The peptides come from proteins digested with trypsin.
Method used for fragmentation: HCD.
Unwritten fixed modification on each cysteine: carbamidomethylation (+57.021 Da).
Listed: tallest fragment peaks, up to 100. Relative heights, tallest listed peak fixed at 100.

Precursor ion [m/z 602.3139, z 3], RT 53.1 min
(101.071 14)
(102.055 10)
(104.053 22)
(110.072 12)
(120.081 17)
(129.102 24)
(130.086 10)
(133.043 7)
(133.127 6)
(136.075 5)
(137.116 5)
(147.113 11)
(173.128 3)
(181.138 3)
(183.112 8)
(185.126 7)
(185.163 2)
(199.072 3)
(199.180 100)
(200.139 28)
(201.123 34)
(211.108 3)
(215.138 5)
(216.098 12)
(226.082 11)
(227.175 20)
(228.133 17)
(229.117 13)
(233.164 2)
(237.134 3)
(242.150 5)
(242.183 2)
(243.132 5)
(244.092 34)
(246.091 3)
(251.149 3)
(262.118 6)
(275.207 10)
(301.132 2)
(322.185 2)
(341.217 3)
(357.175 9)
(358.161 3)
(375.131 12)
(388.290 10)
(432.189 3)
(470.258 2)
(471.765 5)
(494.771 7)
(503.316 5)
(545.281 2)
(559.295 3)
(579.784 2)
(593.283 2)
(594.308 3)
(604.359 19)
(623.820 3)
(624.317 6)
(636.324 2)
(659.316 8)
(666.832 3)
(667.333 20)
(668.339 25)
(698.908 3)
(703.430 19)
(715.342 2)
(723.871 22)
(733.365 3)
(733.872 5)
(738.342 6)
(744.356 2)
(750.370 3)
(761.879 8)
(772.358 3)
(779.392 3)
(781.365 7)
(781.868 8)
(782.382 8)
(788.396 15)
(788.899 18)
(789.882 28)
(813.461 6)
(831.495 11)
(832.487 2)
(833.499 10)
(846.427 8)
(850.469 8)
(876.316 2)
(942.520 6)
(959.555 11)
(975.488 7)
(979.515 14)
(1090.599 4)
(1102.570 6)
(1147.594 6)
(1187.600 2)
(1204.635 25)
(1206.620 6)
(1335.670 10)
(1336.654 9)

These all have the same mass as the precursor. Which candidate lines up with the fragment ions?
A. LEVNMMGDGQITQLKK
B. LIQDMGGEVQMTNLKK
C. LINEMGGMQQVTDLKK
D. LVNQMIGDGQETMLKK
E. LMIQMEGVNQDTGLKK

C; LINEMGGMQQVTDLKK. Totals of matched b and y ions: 5 for A, 13 for B, 19 for C, 4 for D and 4 for E.

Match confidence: firm
Labelled peaks:
- 199.180: a2
- 201.123: int. VT
- 244.092: int. NE
- 200.139: int. IN-CO
- 789.882: y14^2
- 1204.635: y11
- 668.339: y12^2
- 129.102: y1-H2O
- 104.053: Imm-M
- 227.175: b2
- 604.359: y5
- 703.430: y6
- 228.133: int. IN
- 101.071: Imm-Q
- 229.117: int. DL
- 216.098: int. NE-CO
- 375.131: int. NEM
- 959.555: y8
- 226.082: int. NE-H2O
- 831.495: y7
- 147.113: y1
- 1335.670: y12
- 275.207: y2
- 388.290: y3
- 102.055: Imm-E
- 130.086: y1-NH3
- 357.175: int. INE
- 846.427: y15^2
- 781.868: y14-NH3^2 iso1
- 183.112: int. VT-H2O
- 781.365: y14-NH3^2
- 1147.594: y10
- 942.520: y8-NH3
- 503.316: y4
- 471.765: y8-NH3^2
- 1090.599: y9
- 173.128: int. VT-CO
- 341.217: b3
- 246.091: int. MGG
- 594.308: y11-NH3^2
- 1187.600: y11-NH3
- 715.342: b7
- 470.258: b4